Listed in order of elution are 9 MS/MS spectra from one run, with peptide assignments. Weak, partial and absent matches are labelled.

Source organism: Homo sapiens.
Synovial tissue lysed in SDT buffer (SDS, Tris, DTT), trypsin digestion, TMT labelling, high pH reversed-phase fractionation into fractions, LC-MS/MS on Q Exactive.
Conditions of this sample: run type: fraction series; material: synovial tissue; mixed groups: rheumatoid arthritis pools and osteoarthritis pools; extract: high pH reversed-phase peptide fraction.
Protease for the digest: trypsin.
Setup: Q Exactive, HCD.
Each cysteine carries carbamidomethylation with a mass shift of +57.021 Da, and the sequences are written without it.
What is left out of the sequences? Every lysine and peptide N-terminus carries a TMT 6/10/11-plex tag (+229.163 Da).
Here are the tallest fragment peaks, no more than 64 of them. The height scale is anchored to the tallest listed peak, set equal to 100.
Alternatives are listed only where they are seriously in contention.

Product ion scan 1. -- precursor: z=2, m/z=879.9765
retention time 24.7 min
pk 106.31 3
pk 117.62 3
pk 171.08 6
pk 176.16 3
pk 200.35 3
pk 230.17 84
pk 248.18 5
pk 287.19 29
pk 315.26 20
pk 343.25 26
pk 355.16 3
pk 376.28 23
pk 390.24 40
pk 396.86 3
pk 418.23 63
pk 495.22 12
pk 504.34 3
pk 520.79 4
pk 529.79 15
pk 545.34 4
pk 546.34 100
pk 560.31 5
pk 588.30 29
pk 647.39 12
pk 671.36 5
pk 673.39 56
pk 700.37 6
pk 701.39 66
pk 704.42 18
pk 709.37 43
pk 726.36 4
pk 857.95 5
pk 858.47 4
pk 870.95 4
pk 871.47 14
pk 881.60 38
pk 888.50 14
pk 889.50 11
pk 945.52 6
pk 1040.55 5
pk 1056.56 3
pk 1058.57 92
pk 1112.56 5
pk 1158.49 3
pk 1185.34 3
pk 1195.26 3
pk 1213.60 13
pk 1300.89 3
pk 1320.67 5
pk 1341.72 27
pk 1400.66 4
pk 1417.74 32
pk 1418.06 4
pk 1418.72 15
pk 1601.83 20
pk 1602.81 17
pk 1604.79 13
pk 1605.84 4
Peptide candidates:
  GMP[Oxidation]GLP[Oxidation]GP[Oxidation]AGTP[Oxidation]GK (prob. 0.75)
Labelled peaks: {"y3": 546.34, "y9": 1058.57, "intact tag": 230.17, "b5": 701.39, "b2": 418.23, "a5": 673.39, "a2": 390.24, "b1": 287.19, "b4": 588.30, "y12": 1341.72, "y1": 376.28, "y5": 704.42, "y9++": 529.79, "y7": 888.50, "b11": 1213.60, "y4": 647.39, "y8": 945.52, "int P[Oxidation]G": 171.08, "y12++": 671.36, "b10": 1112.56, "y9-H2O": 1040.55, "a4": 560.31, "y9-H2O++": 520.79, "int P[Oxidation]GP[Oxidation]A": 355.16}

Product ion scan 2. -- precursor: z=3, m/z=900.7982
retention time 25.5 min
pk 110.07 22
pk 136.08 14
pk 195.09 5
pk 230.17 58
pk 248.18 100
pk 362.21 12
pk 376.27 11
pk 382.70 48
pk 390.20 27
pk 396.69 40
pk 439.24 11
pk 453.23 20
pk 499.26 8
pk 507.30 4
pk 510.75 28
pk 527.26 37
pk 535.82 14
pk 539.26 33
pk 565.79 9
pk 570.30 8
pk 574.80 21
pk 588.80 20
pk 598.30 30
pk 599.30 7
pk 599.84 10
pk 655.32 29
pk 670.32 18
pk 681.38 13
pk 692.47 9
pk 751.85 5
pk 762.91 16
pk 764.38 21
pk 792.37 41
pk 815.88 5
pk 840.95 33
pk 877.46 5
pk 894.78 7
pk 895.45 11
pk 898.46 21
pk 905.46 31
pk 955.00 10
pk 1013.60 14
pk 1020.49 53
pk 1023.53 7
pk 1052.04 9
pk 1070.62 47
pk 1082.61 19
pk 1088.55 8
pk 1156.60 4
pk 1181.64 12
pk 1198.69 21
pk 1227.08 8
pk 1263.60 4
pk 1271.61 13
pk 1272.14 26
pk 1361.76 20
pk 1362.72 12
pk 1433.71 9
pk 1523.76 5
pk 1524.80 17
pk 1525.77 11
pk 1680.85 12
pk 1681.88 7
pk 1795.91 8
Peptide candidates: unknown

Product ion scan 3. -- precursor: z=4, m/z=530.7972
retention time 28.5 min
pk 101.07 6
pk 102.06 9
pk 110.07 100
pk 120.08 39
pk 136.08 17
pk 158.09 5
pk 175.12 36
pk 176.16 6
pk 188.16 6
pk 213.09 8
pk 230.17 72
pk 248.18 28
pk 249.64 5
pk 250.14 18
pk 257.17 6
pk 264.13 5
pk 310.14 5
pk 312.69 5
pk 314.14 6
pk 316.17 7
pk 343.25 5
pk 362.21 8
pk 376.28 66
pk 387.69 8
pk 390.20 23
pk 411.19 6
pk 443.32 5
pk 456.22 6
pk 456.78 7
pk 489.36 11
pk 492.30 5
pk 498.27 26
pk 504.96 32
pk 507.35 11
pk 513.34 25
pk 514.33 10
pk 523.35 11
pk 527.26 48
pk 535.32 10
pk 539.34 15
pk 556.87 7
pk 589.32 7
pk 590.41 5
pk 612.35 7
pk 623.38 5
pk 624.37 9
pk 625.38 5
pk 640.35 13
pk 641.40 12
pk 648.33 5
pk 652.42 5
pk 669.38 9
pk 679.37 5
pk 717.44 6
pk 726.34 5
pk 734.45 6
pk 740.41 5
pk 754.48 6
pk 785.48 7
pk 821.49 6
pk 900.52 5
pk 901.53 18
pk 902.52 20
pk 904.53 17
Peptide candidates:
  CHIPPDTPAFIQHK at M+1 (prob. 0.99)
Mods: only the fixed ones
Protein: Nebulin (NEB, P20929)
Labelled peaks: {"imm H": 110.07, "intact tag": 230.17, "y1": 376.28, "b2": 527.26, "imm F": 120.08, "y2": 513.34, "b1": 390.20, "b3": 640.35, "y7++": 535.32, "y3-NH3": 624.37, "int PD": 213.09, "a1": 362.21, "a3": 612.35, "int PAF": 316.17, "y4": 754.48, "y2++": 257.17, "int PPDT": 411.19, "imm Q": 101.07, "int PDT": 314.14, "y3-H2O": 623.38, "y3-NH3++": 312.69, "b2++": 264.13, "y11++": 740.41, "int PPD": 310.14}

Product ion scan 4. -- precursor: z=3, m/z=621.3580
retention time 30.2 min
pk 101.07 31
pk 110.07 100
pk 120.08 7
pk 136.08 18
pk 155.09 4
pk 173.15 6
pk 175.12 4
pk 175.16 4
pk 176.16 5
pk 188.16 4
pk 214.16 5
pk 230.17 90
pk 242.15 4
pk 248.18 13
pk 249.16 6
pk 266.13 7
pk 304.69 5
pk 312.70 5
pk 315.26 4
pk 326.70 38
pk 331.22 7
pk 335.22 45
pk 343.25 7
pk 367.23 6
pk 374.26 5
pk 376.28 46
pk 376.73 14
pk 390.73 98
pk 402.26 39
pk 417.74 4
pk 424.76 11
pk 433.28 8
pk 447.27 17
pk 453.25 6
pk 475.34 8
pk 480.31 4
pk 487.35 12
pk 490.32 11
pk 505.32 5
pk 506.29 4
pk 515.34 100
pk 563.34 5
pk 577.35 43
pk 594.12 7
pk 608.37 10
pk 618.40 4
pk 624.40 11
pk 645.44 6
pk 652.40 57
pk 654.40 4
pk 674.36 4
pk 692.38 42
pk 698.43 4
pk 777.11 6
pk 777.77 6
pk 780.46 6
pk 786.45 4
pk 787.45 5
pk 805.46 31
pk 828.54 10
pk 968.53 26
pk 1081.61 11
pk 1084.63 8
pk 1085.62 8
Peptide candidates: unidentified

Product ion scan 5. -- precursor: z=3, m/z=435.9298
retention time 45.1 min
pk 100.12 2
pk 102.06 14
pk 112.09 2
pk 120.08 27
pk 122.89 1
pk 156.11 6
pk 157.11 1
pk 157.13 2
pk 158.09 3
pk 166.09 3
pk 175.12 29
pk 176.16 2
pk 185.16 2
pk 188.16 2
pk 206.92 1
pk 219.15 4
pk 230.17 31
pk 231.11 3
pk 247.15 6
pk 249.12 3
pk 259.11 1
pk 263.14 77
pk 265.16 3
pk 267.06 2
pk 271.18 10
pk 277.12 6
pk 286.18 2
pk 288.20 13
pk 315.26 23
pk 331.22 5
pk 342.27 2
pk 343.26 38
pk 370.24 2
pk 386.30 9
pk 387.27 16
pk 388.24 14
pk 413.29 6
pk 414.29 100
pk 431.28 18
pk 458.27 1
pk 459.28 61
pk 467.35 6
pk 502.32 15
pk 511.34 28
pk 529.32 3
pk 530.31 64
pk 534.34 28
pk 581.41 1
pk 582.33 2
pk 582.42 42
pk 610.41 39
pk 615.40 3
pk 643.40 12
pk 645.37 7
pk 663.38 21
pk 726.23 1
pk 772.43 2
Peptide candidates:
  TGAALEFVLR (prob. 0.99)
Mods: only the fixed ones
Protein: Collagen alpha-3(VI) chain (COL6A3, P12111)
Specificity: one end was not made by the enzyme
Labelled peaks: {"b4": 530.31, "b3": 459.28, "intact tag": 230.17, "y1": 175.12, "y4": 534.34, "imm F": 120.08, "y5": 663.38, "a3": 431.28, "y3": 387.27, "a4": 502.32, "imm E": 102.06, "b2": 388.24, "y2": 288.20, "b5": 643.40, "y2-NH3": 271.18, "y5-H2O": 645.37, "int EF": 277.12, "int FV": 247.15, "b1": 331.22, "int FV-CO": 219.15, "y1-NH3": 158.09, "int EF-CO": 249.12, "a5": 615.40, "imm R-NH3": 112.09, "y3-NH3": 370.24, "int EF-H2O": 259.11, "y1-H2O": 157.11}

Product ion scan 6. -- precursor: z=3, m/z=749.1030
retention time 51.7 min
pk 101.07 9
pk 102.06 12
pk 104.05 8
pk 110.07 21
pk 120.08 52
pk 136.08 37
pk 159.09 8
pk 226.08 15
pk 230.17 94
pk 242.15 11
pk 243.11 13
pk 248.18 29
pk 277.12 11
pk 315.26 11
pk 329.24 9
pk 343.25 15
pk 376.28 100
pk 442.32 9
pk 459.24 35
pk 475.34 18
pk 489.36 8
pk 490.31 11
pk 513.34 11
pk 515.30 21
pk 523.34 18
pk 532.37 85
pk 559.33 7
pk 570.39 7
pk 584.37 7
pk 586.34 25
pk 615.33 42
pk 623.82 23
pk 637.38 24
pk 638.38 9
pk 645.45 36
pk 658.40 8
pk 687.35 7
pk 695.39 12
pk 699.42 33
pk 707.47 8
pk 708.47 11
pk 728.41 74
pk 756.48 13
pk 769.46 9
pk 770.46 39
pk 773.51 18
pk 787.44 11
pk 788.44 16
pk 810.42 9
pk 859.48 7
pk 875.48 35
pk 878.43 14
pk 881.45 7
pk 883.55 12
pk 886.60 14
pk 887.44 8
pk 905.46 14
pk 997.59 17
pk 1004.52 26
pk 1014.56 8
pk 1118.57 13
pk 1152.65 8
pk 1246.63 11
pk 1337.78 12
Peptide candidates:
  NN[Deamidated]GVLFENQLLQIGVK (prob. 0.80)
  N[Deamidated]NGVLFENQLLQIGVK (prob. 0.15)
Protein: AP-2 complex subunit alpha-1 (AP2A1, O95782)
Labelled peaks for the first candidate: {"y1": 376.28, "intact tag": 230.17, "y3": 532.37, "b5": 728.41, "imm F": 120.08, "b4": 615.33, "y4": 645.45, "b2": 459.24, "b6": 875.48, "b7": 1004.52, "y5": 773.51, "y2": 475.34, "y6": 886.60, "int NQ": 243.11, "y5-NH3": 756.48, "b8": 1118.57, "imm E": 102.06, "b9": 1246.63, "int QL": 242.15, "int FE": 277.12, "imm Q": 101.07}

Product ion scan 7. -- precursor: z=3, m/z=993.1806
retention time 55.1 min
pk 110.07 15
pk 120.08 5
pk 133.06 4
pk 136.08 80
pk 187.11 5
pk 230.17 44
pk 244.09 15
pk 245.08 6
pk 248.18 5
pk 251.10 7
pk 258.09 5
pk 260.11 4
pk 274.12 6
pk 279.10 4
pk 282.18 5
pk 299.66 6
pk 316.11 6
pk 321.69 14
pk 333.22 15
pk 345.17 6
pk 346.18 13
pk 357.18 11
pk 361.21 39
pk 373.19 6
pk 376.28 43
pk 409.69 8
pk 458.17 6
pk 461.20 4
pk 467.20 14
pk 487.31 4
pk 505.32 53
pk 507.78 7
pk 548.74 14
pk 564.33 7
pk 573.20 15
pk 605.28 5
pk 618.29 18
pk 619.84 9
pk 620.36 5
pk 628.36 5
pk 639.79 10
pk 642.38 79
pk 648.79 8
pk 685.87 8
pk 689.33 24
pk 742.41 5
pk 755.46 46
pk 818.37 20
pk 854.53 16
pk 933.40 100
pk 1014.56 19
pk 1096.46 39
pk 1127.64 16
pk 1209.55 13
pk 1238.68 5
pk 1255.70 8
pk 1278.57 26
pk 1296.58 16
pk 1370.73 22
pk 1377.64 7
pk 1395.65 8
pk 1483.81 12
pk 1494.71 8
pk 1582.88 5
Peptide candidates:
  MPCAEDYLSVVLN[Deamidated]QLCVLHEK (prob. 0.99)
Mods: deamidation on N13
Protein: Albumin (ALB, P02768)
Labelled peaks: {"b6": 933.40, "imm Y": 136.08, "y3": 642.38, "y2": 505.32, "y4": 755.46, "intact tag": 230.17, "y1": 376.28, "b7": 1096.46, "b1": 361.21, "b9-H2O": 1278.57, "b4": 689.33, "y9": 1370.73, "b5": 818.37, "y6": 1014.56, "b3": 618.29, "y7": 1127.64, "b9": 1296.58, "y5": 854.53, "int PCAED": 573.20, "imm H": 110.07, "a1": 333.22, "int N[Deamidated]Q": 244.09, "y3++": 321.69, "b8": 1209.55, "y10": 1483.81, "int LN[Deamidated]Q": 357.18, "y8-NH3++": 619.84, "y8": 1255.70, "y9++": 685.87, "b10": 1395.65, "b11": 1494.71, "b10-H2O": 1377.64, "y7++": 564.33, "y6++": 507.78, "int DY-CO": 251.10, "int PCAE": 458.17, "int LCV": 373.19, "int AED": 316.11, "int LC": 274.12, "int ED": 245.08, "int PC": 258.09, "y8-NH3": 1238.68, "int SV": 187.11, "y10++": 742.41, "y11": 1582.88, "y8++": 628.36, "int DY": 279.10, "int CV": 260.11}

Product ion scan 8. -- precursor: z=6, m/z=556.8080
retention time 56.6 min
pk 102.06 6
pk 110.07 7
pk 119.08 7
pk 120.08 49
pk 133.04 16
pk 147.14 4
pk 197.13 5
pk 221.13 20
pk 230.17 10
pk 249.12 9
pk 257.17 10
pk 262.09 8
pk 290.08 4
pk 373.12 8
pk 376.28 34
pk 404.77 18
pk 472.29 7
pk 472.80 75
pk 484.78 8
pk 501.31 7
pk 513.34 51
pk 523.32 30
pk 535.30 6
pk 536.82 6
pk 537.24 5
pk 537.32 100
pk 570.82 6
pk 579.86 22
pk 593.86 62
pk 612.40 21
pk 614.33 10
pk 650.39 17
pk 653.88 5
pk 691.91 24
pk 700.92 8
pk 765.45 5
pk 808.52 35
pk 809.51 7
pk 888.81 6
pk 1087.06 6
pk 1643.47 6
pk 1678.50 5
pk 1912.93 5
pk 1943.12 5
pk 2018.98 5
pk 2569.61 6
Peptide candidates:
  KIEDELITFVCETASATCPVVHK at M+1 (prob. 0.99)
Mods: only the fixed ones
Protein: Collagen alpha-1(XIV) chain (COL14A1, Q05707)
Labelled peaks: {"b5++": 537.32, "b4++": 472.80, "b6++": 593.86, "y2": 513.34, "imm F": 120.08, "y5": 808.52, "y1": 376.28, "b8-H2O++": 691.91, "y3": 612.40, "int TF-CO": 221.13, "y5++": 404.77, "b7++": 650.39, "imm C(cam)": 133.04, "y9++": 614.33, "intact tag": 230.17, "y2++": 257.17, "int TF": 249.12, "y6++": 484.78, "b8++": 700.92, "int TC": 262.09, "imm H": 110.07, "y8++": 570.82, "y7++": 535.30, "imm E": 102.06, "int PV": 197.13, "b9-H2O++": 765.45, "y16-NH3": 2018.98, "int CE": 290.08}

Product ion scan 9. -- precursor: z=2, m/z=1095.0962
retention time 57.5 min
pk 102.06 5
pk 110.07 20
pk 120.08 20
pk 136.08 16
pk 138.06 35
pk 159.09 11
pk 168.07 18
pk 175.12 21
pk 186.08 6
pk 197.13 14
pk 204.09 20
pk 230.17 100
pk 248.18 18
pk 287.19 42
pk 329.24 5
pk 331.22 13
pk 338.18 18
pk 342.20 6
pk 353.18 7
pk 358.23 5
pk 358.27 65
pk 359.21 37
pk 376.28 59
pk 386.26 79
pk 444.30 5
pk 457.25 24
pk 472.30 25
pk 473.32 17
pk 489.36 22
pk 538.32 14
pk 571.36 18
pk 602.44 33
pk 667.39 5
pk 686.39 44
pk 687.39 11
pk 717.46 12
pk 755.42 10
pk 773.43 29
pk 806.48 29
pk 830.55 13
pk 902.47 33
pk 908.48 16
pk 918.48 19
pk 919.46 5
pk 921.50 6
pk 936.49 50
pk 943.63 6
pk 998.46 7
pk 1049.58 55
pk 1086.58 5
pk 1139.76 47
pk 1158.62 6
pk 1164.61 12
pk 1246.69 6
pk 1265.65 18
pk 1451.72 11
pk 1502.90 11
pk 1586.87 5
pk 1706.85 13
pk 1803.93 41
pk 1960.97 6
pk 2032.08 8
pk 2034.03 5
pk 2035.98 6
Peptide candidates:
  GVPPSAWTGSVDILLEYR (prob. 0.99)
Mods: only the fixed ones
Protein: Coagulation factor XIII A chain (F13A1, P00488)
Specificity: one end was not made by the enzyme
Labelled peaks: {"intact tag": 230.17, "b2": 386.26, "a2": 358.27, "b1": 287.19, "y16": 1803.93, "y16++": 902.47, "y6": 806.48, "y1": 175.12, "y2": 338.18, "imm Y": 136.08, "imm W": 159.09, "int PPSA": 353.18, "int DIL": 342.20, "y7": 921.50, "b5": 667.39, "precursor-NH3++": 1086.58, "imm E": 102.06}